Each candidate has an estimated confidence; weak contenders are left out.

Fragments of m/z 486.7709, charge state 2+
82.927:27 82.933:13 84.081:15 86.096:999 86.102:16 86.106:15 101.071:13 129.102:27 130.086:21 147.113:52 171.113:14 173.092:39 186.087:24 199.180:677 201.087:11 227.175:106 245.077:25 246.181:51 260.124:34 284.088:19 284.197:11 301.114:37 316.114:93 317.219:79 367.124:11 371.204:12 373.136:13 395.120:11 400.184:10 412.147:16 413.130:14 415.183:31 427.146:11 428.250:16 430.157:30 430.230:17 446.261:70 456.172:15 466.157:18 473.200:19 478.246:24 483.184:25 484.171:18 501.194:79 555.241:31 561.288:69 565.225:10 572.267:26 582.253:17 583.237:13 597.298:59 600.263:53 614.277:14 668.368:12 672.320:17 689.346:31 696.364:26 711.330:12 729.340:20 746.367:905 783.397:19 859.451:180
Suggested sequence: IIGQDEAVK
Confidence: 0.99
Runners-up: none in contention
Chemical formula: C42H73N11O15 | Calculated monoisotopic mass: 971.5288 Da | Error: -1.6 ppm | Explained intensity: 84% | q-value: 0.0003 | From protein: Chaperone protein ClpC1, chloroplastic (CLPC1, Q9FI56) | Taxon: Arabidopsis thaliana | Residues the ladder does not order: none
Ions assigned: {"84.081": "imm K-NH3", "86.096": "imm L/I", "101.071": "imm Q", "129.102": "y1-H2O", "130.086": "y1-NH3", "147.113": "y1", "171.113": "int IG", "173.092": "int EA-CO", "186.087": "int GQ", "199.180": "a2", "201.087": "int EA", "227.175": "b2", "245.077": "int DE", "246.181": "y2", "284.197": "b3", "301.114": "int GQD", "316.114": "int DEA", "317.219": "y3", "373.136": "int QDE", "415.183": "int DEAV", "428.250": "y4-H2O", "430.157": "int GQDE", "430.230": "y8++", "446.261": "y4", "561.288": "y5", "672.320": "y6-NH3", "689.346": "y6", "729.340": "y7-NH3", "746.367": "y7", "859.451": "y8"}

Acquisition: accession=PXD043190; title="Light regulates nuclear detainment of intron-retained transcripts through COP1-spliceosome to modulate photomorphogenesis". Sample organism: Arabidopsis thaliana. Sample conditions: genotype: DCS2 overexpression (YFP tag); treatment: immunoprecipitation bait DCS2 (YFP tag). Proteolytic enzyme: trypsin. Data were collected with HCD fragmentation on Orbitrap Fusion.